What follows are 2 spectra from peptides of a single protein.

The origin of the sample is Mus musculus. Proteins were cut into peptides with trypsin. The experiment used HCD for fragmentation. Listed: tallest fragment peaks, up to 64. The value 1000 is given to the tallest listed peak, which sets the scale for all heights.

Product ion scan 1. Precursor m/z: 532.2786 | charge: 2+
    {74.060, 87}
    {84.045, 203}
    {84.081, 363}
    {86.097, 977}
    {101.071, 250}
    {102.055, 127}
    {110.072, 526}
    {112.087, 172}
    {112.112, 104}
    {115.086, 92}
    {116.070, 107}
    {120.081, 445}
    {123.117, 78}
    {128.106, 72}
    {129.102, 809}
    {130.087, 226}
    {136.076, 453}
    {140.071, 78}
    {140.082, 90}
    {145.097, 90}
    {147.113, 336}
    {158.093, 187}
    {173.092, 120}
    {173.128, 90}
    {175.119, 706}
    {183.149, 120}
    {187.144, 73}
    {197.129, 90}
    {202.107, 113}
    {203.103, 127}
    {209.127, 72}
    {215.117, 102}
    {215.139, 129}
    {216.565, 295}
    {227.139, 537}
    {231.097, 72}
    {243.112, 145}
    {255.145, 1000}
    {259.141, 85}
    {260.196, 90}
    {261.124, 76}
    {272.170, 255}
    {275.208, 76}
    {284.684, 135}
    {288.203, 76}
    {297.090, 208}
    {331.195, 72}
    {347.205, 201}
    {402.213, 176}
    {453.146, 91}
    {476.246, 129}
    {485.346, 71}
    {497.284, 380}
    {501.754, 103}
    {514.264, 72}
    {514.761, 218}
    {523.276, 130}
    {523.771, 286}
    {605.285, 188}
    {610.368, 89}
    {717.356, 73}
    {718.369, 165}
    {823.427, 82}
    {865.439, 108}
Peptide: [Acetyl]-RFLEEATR - probable
Interpreted peaks:
m/z 86.097: Imm-L/I
m/z 175.119: y1
m/z 120.081: Imm-F
m/z 523.771: prec-NH3 2+
m/z 84.045: Imm-E-H2O
m/z 347.205: y3
m/z 605.285: y5
m/z 158.093: y1-NH3
m/z 112.087: Imm-R-NH3
m/z 718.369: y6
m/z 523.276: prec-H2O 2+
m/z 476.246: y4
m/z 102.055: Imm-E
m/z 865.439: y7
m/z 74.060: Imm-T
m/z 259.141: y2-NH3
m/z 717.356: b5

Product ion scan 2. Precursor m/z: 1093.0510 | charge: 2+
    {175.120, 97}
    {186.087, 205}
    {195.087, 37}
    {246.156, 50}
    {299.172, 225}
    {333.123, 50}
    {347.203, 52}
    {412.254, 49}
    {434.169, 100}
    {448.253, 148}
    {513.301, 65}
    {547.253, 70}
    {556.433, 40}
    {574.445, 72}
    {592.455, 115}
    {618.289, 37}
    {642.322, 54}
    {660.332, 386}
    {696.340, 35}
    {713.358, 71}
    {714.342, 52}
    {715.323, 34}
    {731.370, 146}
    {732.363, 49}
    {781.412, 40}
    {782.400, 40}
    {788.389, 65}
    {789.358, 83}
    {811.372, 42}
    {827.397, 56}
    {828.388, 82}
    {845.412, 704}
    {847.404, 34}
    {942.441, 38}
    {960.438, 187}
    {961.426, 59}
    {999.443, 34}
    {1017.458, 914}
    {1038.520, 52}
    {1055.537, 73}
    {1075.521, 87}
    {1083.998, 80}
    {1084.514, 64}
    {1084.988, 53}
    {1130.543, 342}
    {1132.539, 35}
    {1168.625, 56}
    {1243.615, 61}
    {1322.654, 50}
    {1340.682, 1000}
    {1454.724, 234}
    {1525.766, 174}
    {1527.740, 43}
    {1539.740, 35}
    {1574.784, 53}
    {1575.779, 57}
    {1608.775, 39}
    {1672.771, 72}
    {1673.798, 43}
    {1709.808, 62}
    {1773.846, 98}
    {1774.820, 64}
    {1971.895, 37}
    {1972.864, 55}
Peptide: GQILTM[Oxidation]ANPIIGN[Deamidated]GGAPDTTAR - secure
Interpreted peaks:
m/z 1340.682: b13
m/z 1017.458: y11
m/z 845.412: b8
m/z 660.332: b6
m/z 1130.543: y12
m/z 1454.724: b15
m/z 299.172: b3
m/z 186.087: b2
m/z 960.438: y10
m/z 1525.766: b16
m/z 448.253: y4
m/z 731.370: b7
m/z 434.169: TM[Oxidation]AN internal
m/z 1773.846: y18
m/z 175.120: y1
m/z 828.388: b8-NH3
m/z 1055.537: b10
m/z 1672.771: y17
m/z 713.358: b7-H2O
m/z 513.301: b5
m/z 788.389: y8
m/z 1243.615: y13
m/z 1168.625: b11
m/z 827.397: b8-H2O
m/z 642.322: b6-H2O
m/z 714.342: b7-NH3
m/z 347.203: y3
m/z 1038.520: b10-NH3
m/z 1322.654: b13-H2O
m/z 246.156: y2
m/z 333.123: M[Oxidation]AN internal
m/z 412.254: b4
m/z 942.441: y10-H2O
m/z 999.443: y11-H2O

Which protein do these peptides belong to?
Carbamoyl-phosphate synthase [ammonia], mitochondrial (Cps1, Q8C196).

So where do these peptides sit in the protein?
GQILTMANPIIGNGGAPDTTAR (91-112), RFLEEATR (1150-1157).

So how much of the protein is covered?
Together they cover 30 out of 1500 residues (2%).